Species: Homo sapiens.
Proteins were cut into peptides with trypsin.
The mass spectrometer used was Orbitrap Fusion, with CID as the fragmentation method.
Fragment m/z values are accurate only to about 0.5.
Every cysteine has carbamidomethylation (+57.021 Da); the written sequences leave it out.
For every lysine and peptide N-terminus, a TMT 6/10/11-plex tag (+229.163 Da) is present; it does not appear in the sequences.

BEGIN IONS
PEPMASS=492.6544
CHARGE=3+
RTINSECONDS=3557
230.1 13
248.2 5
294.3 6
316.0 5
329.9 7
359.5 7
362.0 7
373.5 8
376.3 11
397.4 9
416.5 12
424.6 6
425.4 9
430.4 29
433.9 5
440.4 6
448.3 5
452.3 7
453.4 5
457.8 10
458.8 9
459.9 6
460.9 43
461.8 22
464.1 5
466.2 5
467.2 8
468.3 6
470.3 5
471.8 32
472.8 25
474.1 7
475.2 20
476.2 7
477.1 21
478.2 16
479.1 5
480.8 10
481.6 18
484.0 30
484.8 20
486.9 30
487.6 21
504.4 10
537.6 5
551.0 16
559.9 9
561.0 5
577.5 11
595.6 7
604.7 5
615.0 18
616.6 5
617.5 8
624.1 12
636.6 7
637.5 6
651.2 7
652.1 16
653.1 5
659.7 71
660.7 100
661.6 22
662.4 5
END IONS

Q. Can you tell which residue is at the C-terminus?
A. K = lysine.

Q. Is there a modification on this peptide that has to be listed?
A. None to report.

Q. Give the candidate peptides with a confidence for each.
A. KASNLQK (0.98)

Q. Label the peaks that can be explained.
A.
376.3  y1
504.4  y2
617.5  y3
373.5  b3^2
430.4  b4^2
551.0  b6^2

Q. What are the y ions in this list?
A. y1, y2 and y3.

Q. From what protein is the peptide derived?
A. SMC5-SMC6 complex localization factor protein 2 (SLF2, Q8IX21), residues 452 to 458.

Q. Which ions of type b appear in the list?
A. b3, b4 and b6.

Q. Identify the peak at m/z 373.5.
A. It is b3^2 at m/z 373.5: the first 3 residues (KAS), charge 2+.